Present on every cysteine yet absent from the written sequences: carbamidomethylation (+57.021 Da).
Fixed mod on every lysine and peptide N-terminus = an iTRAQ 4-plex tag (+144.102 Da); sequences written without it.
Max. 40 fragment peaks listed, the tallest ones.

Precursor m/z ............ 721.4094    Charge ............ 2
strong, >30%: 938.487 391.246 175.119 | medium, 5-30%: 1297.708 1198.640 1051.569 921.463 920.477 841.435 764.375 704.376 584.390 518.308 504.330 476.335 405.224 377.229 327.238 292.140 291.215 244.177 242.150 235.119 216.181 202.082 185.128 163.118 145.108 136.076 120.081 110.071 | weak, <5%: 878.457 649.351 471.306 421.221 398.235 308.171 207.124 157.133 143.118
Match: VFIPHGLIMDR
Conf.: near certain, 99%
Modifications: only the fixed ones
Molecular formula: C64[13C]3H108N17[15N]O15S
Precursor mass error: +0.6 ppm
Precursor neutral mass: 1440.804 Da
Order not shown by the fragments: L7-D10
Fragment annotation:
110.07: imm(H)
120.08: imm(F)
145.11: whole tag
175.12: y1
207.12: internal PH-CO
216.18: a1
235.12: internal PH
244.18: b1
292.14: internal PHG
308.17: internal HGL
391.25: b2
398.24: b6²⁺
405.22: internal IPHG
421.22: y7²⁺
476.34: a3
504.33: b3
518.31: internal PHGLI
649.35: internal PHGLIM
704.38: y6
841.44: y7
920.48: y8-H2O
921.46: y8-NH3
938.49: y8
1051.57: y9
1198.64: y10

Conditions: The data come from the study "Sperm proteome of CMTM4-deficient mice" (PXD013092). The origin of the sample is Mus musculus. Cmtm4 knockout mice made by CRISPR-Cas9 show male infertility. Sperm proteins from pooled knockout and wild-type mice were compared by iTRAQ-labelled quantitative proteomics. Recorded for this sample: material: sperm; itraq mix: Cmtm4 knockout and wild type. Digestion: trypsin. Which instrument? Q Exactive.